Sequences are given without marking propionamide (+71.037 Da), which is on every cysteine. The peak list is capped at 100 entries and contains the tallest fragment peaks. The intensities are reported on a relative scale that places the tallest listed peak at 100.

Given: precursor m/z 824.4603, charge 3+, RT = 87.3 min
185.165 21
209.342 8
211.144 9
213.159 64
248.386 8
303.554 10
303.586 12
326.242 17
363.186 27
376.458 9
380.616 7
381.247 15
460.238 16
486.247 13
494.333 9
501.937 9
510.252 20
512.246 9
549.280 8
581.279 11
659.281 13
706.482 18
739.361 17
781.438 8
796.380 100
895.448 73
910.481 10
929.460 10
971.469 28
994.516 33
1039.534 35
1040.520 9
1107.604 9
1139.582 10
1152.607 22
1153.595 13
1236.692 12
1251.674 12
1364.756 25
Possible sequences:
* VLLPLGLLSEAEELVVGSAAFSEK (90%)
Chemical formula: C113H187N25O36; Calculated monoisotopic mass: 2470.3571 Da; Mass error: +0.8 ppm; Intensity explained: 60%; Cleavages seen: 10 of 23; Order taken from the database: V1-L2, P4-L7, L8-E13, S18-A20, S22-K24
Labelled peaks:
  363.186 y3
  510.252 y4
  739.361 y7
  796.380 y8
  895.448 y9
  994.516 y10
  1107.604 y11
  213.159 b2
  326.242 b3
  706.482 b7
  1364.756 b13
  185.165 a2
  211.144 int(LP)
  381.247 int(LPLG)
  494.333 int(PLGLL)

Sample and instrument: The sample material stems from Bos taurus. Experimental condition: strain: German Holstein; material: kidney cortex and medulla; medium: total mixed ration, 15% crude protein. Peptides were generated by digestion with trypsin. Spectrometer: Q Exactive HF.